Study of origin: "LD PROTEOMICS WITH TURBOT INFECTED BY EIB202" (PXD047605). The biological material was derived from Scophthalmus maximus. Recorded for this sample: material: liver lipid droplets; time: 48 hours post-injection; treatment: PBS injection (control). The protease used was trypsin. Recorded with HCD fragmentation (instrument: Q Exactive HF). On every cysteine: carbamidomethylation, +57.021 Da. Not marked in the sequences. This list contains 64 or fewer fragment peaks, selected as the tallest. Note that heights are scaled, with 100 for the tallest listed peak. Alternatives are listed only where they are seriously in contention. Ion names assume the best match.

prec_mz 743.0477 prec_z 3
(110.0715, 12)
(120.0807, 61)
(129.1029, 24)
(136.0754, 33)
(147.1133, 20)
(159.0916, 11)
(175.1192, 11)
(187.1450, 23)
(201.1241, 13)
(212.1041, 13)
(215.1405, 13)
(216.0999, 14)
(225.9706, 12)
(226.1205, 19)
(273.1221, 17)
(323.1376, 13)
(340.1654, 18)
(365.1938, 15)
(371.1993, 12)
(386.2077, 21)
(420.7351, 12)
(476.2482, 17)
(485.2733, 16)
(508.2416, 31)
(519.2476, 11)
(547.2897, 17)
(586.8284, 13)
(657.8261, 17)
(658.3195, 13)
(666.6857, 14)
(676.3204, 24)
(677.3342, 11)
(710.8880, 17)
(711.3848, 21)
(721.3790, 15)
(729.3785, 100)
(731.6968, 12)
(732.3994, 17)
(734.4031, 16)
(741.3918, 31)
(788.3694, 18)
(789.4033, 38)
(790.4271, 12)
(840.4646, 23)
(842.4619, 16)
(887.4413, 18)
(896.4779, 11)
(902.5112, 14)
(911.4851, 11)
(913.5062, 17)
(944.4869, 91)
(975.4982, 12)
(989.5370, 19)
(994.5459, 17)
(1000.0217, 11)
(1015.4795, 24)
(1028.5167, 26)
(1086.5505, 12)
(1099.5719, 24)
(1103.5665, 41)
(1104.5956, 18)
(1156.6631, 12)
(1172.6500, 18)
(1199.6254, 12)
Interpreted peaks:
129.1029: y1-18
147.1133: y1
212.1041: b2
323.1376: b3-17
340.1654: b3
365.1938: y6^2
519.2476: y4
711.3848: y13-18^2
729.3785: y6
788.3694: b7
842.4619: y7
887.4413: y16-17^2
896.4779: y8-17
913.5062: y8
944.4869: y17^2
1000.0217: y18-17^2
1015.4795: b9
1028.5167: y9
1099.5719: y10
1199.6254: b11
Peptide: NPQPSELVQLADALPIEQDK, carrying a sodium ion in place of a proton (+21.982 Da) at an undetermined site (prob. 90%)
Precursor neutral mass: 2226.121 Da